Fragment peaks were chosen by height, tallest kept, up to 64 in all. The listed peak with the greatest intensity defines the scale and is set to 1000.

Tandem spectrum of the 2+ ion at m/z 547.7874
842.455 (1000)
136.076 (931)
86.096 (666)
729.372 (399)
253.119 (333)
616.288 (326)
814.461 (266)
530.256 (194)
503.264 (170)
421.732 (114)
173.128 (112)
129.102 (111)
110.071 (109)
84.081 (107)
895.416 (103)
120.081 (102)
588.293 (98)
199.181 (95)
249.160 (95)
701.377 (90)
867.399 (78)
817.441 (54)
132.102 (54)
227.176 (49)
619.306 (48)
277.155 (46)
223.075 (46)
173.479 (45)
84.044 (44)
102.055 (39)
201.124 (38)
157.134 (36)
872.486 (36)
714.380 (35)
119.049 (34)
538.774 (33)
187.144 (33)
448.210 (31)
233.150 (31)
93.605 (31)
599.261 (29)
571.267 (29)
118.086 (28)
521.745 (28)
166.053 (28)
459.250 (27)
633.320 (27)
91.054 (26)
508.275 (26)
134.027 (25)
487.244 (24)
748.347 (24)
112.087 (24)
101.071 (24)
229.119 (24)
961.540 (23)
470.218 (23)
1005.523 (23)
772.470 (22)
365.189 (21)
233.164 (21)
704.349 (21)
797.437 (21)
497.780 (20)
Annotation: {"84.044": "immonium E-18", "86.096": "immonium L/I", "101.071": "immonium Q", "102.055": "immonium E", "112.087": "immonium R-17", "136.076": "immonium Y", "199.181": "internal LL-28", "227.176": "internal LL", "249.160": "internal LY-28", "253.119": "y2", "277.155": "internal LY", "365.189": "b6^2", "421.732": "b7^2", "459.250": "a4", "470.218": "b4-17", "487.244": "b4", "503.264": "b8^2", "588.293": "a5", "599.261": "b5-17", "616.288": "b5", "701.377": "a6", "729.372": "b6", "814.461": "a7", "842.455": "b7", "1005.523": "b8"}
What it could be:
- RMQAELLYA: 99%
PTMs: none
Monoisotopic mass: 1093.5590 Da
Mass error: +1.1 ppm
Explained intensity: 72%
Bonds covered: 5 of 8
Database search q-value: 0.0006

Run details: The sample was prepared from Homo sapiens. No protease step here; the peptides were measured undigested. Spectra were recorded on Orbitrap Fusion using HCD fragmentation.